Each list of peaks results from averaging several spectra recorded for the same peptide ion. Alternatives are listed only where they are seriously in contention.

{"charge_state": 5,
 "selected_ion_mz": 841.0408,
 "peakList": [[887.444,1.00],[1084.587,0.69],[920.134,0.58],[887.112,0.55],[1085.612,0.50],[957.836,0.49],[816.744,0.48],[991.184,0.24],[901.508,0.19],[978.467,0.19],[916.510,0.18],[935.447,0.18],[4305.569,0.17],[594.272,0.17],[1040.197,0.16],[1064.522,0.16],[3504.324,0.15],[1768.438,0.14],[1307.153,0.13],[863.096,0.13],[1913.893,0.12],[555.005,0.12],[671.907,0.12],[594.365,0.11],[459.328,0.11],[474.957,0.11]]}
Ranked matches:
1. TFNEFFVRPLRDEVRPIDTDPNVLVM[Oxidation]PADGVISQLGK (60%)
Peak assignments: b20(3+) = 816.744 | b22(3+) = 887.112 | b22(3+) iso1 = 887.444 | y9 = 916.510 | b23(3+) = 920.134 | b24(3+) = 957.836 | y11 = 1084.587

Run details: This sample is of Escherichia coli origin. Tandem mass spectra were obtained by HCD.